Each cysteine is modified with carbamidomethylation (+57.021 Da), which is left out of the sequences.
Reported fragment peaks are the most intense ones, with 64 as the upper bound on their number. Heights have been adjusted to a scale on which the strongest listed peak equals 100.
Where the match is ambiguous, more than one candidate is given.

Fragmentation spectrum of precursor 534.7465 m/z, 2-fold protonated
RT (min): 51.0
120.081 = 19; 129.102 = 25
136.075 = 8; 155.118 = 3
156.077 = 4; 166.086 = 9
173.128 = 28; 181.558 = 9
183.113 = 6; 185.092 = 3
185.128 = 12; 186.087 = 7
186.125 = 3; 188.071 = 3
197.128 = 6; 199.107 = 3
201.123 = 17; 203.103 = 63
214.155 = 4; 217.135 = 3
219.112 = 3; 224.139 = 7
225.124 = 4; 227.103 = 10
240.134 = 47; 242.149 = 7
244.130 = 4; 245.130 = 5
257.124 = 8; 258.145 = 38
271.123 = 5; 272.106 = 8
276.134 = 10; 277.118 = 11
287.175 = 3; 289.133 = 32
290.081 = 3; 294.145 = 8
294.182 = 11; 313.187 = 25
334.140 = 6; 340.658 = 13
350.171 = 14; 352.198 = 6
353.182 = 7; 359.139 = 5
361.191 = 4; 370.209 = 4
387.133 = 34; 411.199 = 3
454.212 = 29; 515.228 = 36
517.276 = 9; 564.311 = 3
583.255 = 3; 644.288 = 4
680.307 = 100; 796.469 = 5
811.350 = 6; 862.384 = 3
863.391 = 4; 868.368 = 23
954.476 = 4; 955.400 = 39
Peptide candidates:
1. LSGMPECKF, probability 99%
Precursor mass error: +0.4 ppm
Explained intensity: 60%
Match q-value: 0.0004
From protein: AP-2 complex subunit mu (AP2M1, Q96CW1)
Identified fragments: 120.081 [imm(F)], 166.086 [y1], 173.128 [a2], 183.113 [b2-H2O], 199.107 [int(PE-CO)], 201.123 [b2], 227.103 [int(PE)], 240.134 [b3-H2O], 258.145 [b3], 289.133 [int(CK)], 290.081 [int(EC)], 294.182 [y2], 340.658 [y5++], 387.133 [int(PEC)], 454.212 [y3], 515.228 [int(PECK)], 583.255 [y4], 680.307 [y5], 811.350 [y6], 868.368 [y7], 955.400 [y8]

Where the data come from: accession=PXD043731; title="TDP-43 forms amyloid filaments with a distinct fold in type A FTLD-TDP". The sample analysed here came from Homo sapiens. Cleaved with chymotrypsin. Data were collected with HCD fragmentation on Orbitrap Eclipse.